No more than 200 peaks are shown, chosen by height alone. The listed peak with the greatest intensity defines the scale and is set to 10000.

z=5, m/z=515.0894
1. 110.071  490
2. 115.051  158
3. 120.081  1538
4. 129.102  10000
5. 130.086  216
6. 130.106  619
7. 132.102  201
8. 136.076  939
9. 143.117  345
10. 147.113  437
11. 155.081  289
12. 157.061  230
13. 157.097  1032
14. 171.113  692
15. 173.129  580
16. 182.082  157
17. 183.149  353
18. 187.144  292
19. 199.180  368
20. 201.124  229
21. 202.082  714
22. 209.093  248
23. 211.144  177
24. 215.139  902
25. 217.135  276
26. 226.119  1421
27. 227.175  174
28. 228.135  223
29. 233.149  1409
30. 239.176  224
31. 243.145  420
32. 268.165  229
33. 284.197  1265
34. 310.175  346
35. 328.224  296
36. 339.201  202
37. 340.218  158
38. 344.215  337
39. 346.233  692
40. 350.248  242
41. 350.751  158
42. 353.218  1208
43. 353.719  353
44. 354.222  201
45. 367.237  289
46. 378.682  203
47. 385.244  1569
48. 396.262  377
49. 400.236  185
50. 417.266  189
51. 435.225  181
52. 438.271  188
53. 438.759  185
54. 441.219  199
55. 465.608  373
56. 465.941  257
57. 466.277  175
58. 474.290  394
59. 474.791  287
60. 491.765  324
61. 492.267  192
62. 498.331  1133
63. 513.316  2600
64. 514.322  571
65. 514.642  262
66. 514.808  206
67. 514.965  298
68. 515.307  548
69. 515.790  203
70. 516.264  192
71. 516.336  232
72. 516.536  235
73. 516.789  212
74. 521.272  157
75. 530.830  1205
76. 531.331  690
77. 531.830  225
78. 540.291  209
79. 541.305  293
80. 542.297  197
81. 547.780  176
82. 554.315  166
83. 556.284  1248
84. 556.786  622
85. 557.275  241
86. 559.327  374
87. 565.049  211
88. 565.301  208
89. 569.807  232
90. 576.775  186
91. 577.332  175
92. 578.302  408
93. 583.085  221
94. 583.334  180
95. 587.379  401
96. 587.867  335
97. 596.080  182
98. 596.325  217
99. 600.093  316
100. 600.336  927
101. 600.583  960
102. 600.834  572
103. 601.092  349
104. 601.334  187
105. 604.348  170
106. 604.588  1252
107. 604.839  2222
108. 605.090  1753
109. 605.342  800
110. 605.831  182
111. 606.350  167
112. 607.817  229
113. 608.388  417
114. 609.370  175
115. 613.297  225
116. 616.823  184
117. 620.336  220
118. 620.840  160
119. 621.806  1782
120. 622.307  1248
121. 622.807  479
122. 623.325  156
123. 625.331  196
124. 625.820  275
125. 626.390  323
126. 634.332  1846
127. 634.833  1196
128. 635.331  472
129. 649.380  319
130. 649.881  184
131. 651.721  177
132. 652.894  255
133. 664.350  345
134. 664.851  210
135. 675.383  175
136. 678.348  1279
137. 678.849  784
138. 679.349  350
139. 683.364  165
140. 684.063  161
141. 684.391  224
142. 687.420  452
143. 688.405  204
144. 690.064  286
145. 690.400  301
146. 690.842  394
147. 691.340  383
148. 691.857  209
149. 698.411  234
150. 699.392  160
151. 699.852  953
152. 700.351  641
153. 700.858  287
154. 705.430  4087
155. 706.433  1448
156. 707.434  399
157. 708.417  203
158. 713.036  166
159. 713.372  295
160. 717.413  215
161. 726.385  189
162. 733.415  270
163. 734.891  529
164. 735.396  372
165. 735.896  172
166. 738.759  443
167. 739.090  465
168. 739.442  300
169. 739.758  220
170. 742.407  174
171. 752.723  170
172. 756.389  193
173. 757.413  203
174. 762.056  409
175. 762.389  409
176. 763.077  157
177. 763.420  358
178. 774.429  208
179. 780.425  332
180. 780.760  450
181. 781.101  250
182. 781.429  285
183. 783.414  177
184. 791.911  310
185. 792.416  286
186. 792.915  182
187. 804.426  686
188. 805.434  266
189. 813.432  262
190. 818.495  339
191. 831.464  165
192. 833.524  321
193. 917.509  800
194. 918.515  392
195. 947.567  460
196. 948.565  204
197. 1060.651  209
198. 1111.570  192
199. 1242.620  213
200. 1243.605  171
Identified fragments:
147.113  y1 +K
310.175  y2 +Y
438.271  y3 +K
705.430  y6 +PGL
353.218  y6²⁺
833.524  y7 +K
417.266  y7²⁺
947.567  y8 +N
474.290  y8²⁺
1060.651  y9 +L
530.830  y9²⁺
652.894  y11²⁺ +MI
717.413  y12²⁺ +E
651.721  y16³⁺
738.759  y18³⁺ +FN
157.097  b2 +GV
569.807  b10²⁺
634.332  b11²⁺ +E
699.852  b12²⁺ +M
756.389  b13²⁺ +I
542.297  b14³⁺ +L
130.086  y1-NH3
688.405  y6-NH3
226.119  b3-H2O
625.331  b11-H2O²⁺
625.820  b11-NH3²⁺
690.842  b12-H2O²⁺
804.426  b14-NH3²⁺
129.102  a2
143.117  internal GL-CO
155.081  internal PG
171.113  internal GL
199.180  internal LL-CO
202.082  internal SN
227.175  internal LL
228.135  internal LN
243.145  internal NK
268.165  internal PGL
396.262  internal KPGL
559.327  internal PGLKY
110.071  imm H
120.081  imm F
136.076  imm Y
130.106  a2 13C
353.719  y6²⁺ 13C
354.222  y6²⁺ 13C2
474.791  y8²⁺ 13C
531.331  y9²⁺ 13C
531.830  y9²⁺ 13C2
634.833  b11²⁺ 13C
635.331  b11²⁺ 13C2
691.340  b12-H2O²⁺ 13C
700.351  b12²⁺ 13C
700.858  b12²⁺ 13C2
706.433  y6 13C
707.434  y6 13C2
739.090  y18³⁺ 13C
948.565  y8 13C
Ranked matches:
1. GVSNFNHRLLEMILNKPGLKYK (confident)
Mods: none | Chemical formula: C117H191N33O30S | Theoretical neutral mass: 2570.4155 Da | Precursor error: -1.9 ppm | Intensity explained: 43% | Cleavages seen: 13 of 21 | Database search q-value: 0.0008 | Source protein: Aldo-keto reductase family 1 member C2 (AKR1C2, P52895) | Residues: 164-185 | Protein's organism: Homo sapiens | Measured neutral mass: 2570.411 Da | Order taken from the database: G1-V2, S3-N4, F5-N6, H7-L10, P17-L19

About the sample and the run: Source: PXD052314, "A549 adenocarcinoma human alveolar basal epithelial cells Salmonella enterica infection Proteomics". Species listed for the study: Escherichia coli and Homo sapiens. Sample conditions: strain: A549; material: cells. The workflow contained no protease digestion step. Measured on Orbitrap Exploris 480 (HCD).